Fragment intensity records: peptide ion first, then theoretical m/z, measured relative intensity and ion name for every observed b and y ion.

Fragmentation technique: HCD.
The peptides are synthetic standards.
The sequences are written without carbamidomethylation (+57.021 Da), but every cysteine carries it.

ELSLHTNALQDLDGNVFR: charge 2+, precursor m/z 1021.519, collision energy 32
175.119 28 y1
243.134 11 b2
322.187 13 y2
330.166 18 b3
535.299 8 y4
580.309 28 b5
592.320 100 y5
611.807 5 b11++
681.357 17 b6
707.347 12 y6
795.400 11 b7
800.397 36 y14++
820.431 38 y7
856.939 9 y15++
866.437 14 b8
900.455 12 y16++
935.458 27 y8
979.521 10 b9
1063.517 27 y9
1107.579 4 b10
1176.601 34 y10
1222.606 6 b11
1247.638 22 y11
1361.681 49 y12
1450.717 5 b13
1462.729 68 y13
1599.787 25 y14

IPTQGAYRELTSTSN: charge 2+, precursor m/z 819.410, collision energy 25
133.061 8 y1
211.144 15 b2
220.093 23 y2
312.192 8 b3
321.140 15 y3
408.173 15 y4
440.250 8 b4
509.220 15 y5
615.828 8 b11++
659.344 8 b12++
709.867 15 b13++
753.383 23 b14++
762.868 100 y14++
1129.600 15 b10
1198.570 15 y11
1230.648 15 b11
1427.676 8 y13

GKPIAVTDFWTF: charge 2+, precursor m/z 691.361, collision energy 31
166.086 55 y1
186.124 29 b2
267.134 100 y2
283.176 4 b3
396.261 5 b4
453.213 7 y3
465.258 2 b9++
467.298 11 b5
558.298 1 b10++
566.366 20 b6
608.822 2 b11++
667.414 6 b7
782.441 12 b8
929.509 31 b9
1115.588 26 b10
1196.599 3 y10
1216.636 5 b11

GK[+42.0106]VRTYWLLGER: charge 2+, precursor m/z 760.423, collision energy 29
175.119 100 y1
228.134 63 b2
304.162 4 y2
327.203 13 b3
361.183 25 y3
474.267 12 y4
483.304 11 b4
523.793 4 b8++
587.351 14 y5
646.859 4 y10++
747.415 5 b6
773.430 23 y6
933.494 17 b7
936.494 18 y7
1037.542 42 y8
1046.578 35 b8
1159.662 30 b9
1216.684 5 b10
1345.726 43 b11

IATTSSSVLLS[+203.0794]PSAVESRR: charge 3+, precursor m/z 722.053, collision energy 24
185.128 33 b2
286.176 10 b3
387.224 2 b4
474.256 4 b5
596.302 14 y9++
652.844 18 y10++
709.386 32 y11++
747.388 2 b8
758.920 17 y12++
802.436 29 y13++
845.952 45 y14++
860.472 2 b9
889.468 66 y15++
939.992 42 y16++
990.516 100 y17++
1026.034 29 y18++

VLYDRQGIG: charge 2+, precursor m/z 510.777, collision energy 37
213.160 20 b2
530.305 71 y5
645.331 49 y6
808.395 100 y7
921.479 19 y8

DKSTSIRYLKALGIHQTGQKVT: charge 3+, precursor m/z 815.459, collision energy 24
219.134 22 y2
347.229 33 y3
449.741 11 y8++
534.793 11 y10++
596.838 22 b10++
632.356 33 b11++
633.357 22 y6
688.898 67 b12++
717.409 11 b13++
761.415 22 y7
773.951 67 b14++
842.481 67 b15++
898.474 33 y8
906.510 44 b16++
907.026 33 y16++
957.034 22 b17++
985.545 22 b18++
1049.574 100 b19++
1068.580 22 y10
1101.124 33 y20++
1113.621 78 b20++

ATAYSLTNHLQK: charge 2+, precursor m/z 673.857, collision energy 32
147.113 15 y1
173.092 25 b2
244.129 13 b3
275.171 9 y2
388.255 11 y3
427.248 4 y7++
470.764 16 y8++
494.225 3 b5
525.314 14 y4
552.296 23 y9++
587.814 18 y10++
638.338 12 y11++
639.357 17 y5
740.405 46 y6
853.489 34 y7
940.521 100 y8
959.458 6 b9
1072.542 4 b10
1103.584 41 y9
1174.621 28 y10
1200.601 5 b11

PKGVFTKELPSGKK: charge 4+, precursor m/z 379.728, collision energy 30
147.113 35 y1
166.618 2 y3++
226.155 27 b2
258.661 38 y5++
265.160 3 b5++
275.208 13 y2
283.176 7 b3
296.183 4 y8+++
296.504 3 b8+++
315.203 4 y6++
332.229 36 y3
334.199 4 b9+++
366.550 2 b10+++
378.889 2 y10+++
379.724 31 y7++
382.245 13 b4
419.261 100 y4
430.919 2 y12+++
443.771 14 y8++
444.253 29 b8++
457.266 4 b13+++
473.617 6 y13+++
494.295 11 y9++
500.795 50 b9++
516.314 85 y5
529.313 10 b5
567.830 17 y10++
617.364 2 y11++
629.398 14 y6
630.361 14 b6
645.874 6 y12++
758.441 21 y7
886.536 3 y8
887.499 6 b8

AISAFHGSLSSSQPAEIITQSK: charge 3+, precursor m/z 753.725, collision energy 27
147.113 1 y1
185.128 14 b2
234.145 5 y2
272.160 3 b3
362.203 4 y3
463.251 17 y4
486.251 3 b10++
493.779 67 y9++
529.767 3 b11++
573.283 4 b12++
576.335 18 y5
627.325 4 b6
637.312 6 b13++
684.346 1 b7
685.839 2 b14++
689.419 16 y6
721.357 2 b15++
771.378 4 b8
785.878 4 b16++
818.462 19 y7
842.420 2 b17++
884.462 12 b9
885.455 5 y17++
889.499 13 y8
971.495 9 b10
986.552 100 y9
1038.024 4 y20++
1058.526 7 b11
1114.610 2 y10
1145.559 5 b12
1273.617 24 b13

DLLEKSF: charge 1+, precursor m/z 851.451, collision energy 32
229.118 100 b2
342.202 68 b3
381.213 60 y3
471.245 28 b4
510.256 17 y4
599.340 5 b5
623.340 11 y5
686.372 42 b6